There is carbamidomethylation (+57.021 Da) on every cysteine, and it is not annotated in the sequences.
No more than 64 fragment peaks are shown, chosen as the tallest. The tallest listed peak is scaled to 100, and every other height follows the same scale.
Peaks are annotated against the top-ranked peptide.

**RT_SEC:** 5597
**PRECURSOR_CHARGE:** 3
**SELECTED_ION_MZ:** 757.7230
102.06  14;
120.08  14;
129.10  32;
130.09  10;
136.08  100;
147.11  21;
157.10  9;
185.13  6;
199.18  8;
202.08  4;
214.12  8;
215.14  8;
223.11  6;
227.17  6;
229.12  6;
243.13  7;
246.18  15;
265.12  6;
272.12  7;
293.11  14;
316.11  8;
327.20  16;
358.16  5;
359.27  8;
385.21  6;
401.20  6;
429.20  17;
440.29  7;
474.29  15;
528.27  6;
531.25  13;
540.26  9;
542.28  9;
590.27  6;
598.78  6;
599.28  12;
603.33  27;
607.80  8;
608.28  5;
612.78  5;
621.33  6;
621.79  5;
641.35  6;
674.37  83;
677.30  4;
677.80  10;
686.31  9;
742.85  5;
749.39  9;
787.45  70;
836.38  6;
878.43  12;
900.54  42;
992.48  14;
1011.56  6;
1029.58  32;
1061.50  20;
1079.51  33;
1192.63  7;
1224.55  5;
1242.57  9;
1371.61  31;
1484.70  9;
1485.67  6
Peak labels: 147.11 -> y1 +K, 246.18 -> y2 +V, 359.27 -> y3 +L, 474.29 -> y4 +D, 603.33 -> y5 +E, 674.37 -> y6 +A, 787.45 -> y7 +L, 900.54 -> y8 +L, 1029.58 -> y9 +E, 1192.63 -> y10 +Y, 157.10 -> b2 +GV, 272.12 -> b3 +D, 385.21 -> b4 +L, 621.33 -> b6 +VH, 749.39 -> b8 +GA, 878.43 -> b9 +E, 992.48 -> b10 +N, 1079.51 -> b11 +S, 540.26 -> b11^2, 1242.57 -> b12 +Y, 621.79 -> b12^2, 1371.61 -> b13 +E, 686.31 -> b13^2, 1484.70 -> b14 +L, 742.85 -> b14^2, 130.09 -> y1-NH3, 1011.56 -> y9-H2O, 1061.50 -> b11-H2O, 531.25 -> b11-H2O^2, 1224.55 -> b12-H2O, 612.78 -> b12-H2O^2, 677.30 -> b13-H2O^2, 677.80 -> b13-NH3^2, 129.10 -> a2, 185.13 -> int LA, 199.18 -> int LL-CO, 202.08 -> int NS, 215.14 -> int EL-CO, 227.17 -> int LL, 229.12 -> int DL, 243.13 -> int EL, 265.12 -> int YE-CO, 293.11 -> int YE, 316.11 -> int AED, 358.16 -> int EDL, 429.20 -> int LAED, 102.06 -> Imm-E, 136.08 -> Imm-Y
Possible peptides:
#1 GVDLVHGAENSYELLAEDLVK (99%)
Modified residues: none
Formula: C100H159N25O35
Theoretical neutral mass: 2270.1430 Da
Precursor mass error: +1.8 ppm
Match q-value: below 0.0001
Organism: Marchantia polymorpha
Residues whose order the peaks leave open: G1-V2, V5-H6, G7-A8

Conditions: Sample origin: Marchantia polymorpha. Peptides were produced with trypsin as the protease. These are HCD spectra acquired on Q Exactive Plus.